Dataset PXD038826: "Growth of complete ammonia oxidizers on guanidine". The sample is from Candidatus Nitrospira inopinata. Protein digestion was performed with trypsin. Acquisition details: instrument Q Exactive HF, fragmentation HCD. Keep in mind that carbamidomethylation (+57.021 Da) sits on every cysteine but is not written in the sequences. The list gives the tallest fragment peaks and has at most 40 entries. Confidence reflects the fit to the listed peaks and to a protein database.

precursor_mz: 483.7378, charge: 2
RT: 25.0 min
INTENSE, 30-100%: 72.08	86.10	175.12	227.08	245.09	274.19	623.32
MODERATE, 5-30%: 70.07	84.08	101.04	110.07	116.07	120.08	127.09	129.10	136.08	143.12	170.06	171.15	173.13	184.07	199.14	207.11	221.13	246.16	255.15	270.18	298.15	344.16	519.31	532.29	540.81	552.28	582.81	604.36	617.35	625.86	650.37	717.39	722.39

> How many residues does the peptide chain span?
9 residues.

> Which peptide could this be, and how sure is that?
[Carbamyl]-GSGVAYDVR, 90%

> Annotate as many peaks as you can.
  72.08 imm. V
  101.04 b1
  136.08 imm. Y
  170.06 b2-H2O
  175.12 y1
  227.08 b3-H2O
  245.09 b3
  274.19 y2
  344.16 b4
  552.28 y4
  623.32 y5
  722.39 y6

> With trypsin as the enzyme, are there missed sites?
No.

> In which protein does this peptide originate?
NADH-quinone oxidoreductase subunit C/D 2 (nuoC, A0A0S4KSU9), residues 435 to 443.

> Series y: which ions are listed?
y1, y2, y4, y5 and y6.

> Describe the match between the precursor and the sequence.
The m/z should be 483.7356 in theory, so the error is +4.5 ppm.